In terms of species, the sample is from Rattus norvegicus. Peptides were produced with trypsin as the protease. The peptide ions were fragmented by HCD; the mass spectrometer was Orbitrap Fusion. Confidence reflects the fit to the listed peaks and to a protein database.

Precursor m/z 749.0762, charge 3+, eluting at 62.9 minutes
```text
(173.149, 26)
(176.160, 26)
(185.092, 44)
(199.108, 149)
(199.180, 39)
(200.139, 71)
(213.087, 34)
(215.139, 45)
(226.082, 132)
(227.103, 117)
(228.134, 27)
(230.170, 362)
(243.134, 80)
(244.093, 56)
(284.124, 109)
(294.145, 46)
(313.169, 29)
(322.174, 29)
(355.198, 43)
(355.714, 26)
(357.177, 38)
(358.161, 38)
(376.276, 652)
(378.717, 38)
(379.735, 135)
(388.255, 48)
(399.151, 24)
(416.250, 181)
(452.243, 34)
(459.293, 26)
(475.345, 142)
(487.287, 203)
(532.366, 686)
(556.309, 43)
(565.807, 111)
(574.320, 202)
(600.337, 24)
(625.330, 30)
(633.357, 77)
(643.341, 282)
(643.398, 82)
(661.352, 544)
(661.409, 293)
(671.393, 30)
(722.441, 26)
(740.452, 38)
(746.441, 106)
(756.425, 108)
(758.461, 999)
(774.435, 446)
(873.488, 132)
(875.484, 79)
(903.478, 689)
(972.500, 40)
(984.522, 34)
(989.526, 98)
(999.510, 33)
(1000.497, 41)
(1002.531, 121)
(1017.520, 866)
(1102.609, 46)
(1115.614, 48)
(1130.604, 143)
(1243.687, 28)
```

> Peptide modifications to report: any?
Yes, record a TMT 6/10/11-plex tag on the N-terminus and a TMT 6/10/11-plex tag on K16.

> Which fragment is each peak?
y1 +K(tmt): 376.276
y2 +V: 475.345
y3 +G: 532.366
y4 +E: 661.409
y5 +P: 758.461
y5++: 379.735
y6 +D: 873.488
y7 +E: 1002.531
y8 +L: 1115.614
b1 +(tmt)-W: 416.250
b2 +A: 487.287
b3 +S: 574.320
b4 +S: 661.352
b5 +L: 774.435
b6 +E: 903.478
b7 +N: 1017.520
b8 +L: 1130.604
b9 +L: 1243.687
y4-H2O: 643.398
y5-H2O: 740.452
y7-H2O: 984.522
b3-H2O: 556.309
b4-H2O: 643.341
b5-H2O: 756.425
b7-H2O: 999.510
b7-NH3: 1000.497
a1: 388.255
a2: 459.293
a4: 633.357
a5: 746.441
a6: 875.484
a7: 989.526
a8: 1102.609
int. DP-CO: 185.092
int. PE-CO: 199.108
int. NL-CO: 200.139
int. DP: 213.087
int. LE-CO: 215.139
int. EN-H2O: 226.082
int. PE: 227.103
int. NL: 228.134
int. LE: 243.134
int. EN: 244.093
int. PEG: 284.124
int. LEN: 357.177
int. LED: 358.161
int. DPEG: 399.151
cleaved tag: 230.170

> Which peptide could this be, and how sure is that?
* (tmt)-WASSLENLLEDPEGVK(tmt) (prob. 99%)